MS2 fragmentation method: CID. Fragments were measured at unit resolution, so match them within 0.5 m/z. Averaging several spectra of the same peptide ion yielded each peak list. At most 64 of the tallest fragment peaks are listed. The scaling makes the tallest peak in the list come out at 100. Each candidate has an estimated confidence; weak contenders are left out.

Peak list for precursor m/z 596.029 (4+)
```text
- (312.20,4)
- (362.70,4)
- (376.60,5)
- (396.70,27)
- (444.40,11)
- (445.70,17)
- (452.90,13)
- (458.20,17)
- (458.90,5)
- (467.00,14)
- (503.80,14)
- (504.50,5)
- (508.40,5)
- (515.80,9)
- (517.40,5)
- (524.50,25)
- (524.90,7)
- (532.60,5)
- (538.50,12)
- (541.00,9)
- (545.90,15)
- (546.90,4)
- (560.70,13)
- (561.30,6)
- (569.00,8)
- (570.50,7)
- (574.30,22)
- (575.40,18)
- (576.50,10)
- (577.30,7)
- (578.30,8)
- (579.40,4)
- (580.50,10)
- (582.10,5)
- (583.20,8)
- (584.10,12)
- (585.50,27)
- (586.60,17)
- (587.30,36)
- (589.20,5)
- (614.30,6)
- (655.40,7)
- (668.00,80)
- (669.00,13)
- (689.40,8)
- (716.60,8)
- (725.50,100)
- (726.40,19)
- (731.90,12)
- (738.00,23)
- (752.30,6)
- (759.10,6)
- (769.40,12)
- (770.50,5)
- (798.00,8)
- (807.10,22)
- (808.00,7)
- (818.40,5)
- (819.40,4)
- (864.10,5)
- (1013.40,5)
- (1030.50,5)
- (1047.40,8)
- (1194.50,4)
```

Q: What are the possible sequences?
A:
  GITHVFNYDFPGNTEDYVHR (99%)

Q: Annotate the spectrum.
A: 312.20: y2 +HR | 574.30: y4 +YV | 689.40: y5 +D | 818.40: y6 +E | 517.40: y8++ +NT | 545.90: y9++ +G | 396.70: y10+++ +P | 668.00: y11++ +F | 445.70: y11+++ | 725.50: y12++ +D | 807.10: y13++ +Y | 538.50: y13+++ | 864.10: y14++ +N | 738.00: y18+++ | 508.40: b5 | 655.40: b6 +F | 769.40: b7 +N | 467.00: b8++ +Y | 1047.40: b9 +D | 524.50: b9++ | 1194.50: b10 +F | 731.90: b13++ +PGN | 585.50: y10-H2O++ | 752.30: b7-NH3 | 1030.50: b9-NH3 | 770.50: b7 isotope

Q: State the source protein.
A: ATP-dependent RNA helicase dbp2 (dbp2, P24782), residues 437 to 456.

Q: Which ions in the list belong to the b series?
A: b5, b6, b7, b8, b9, b10 and b13.

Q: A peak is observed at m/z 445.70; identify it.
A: m/z 445.70 represents y11+++, namely the last 11 residues (FPGNTEDYVHR), charge 3+.

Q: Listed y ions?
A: y2, y4, y5, y6, y8, y9, y10, y11, y12, y13, y14 and y18.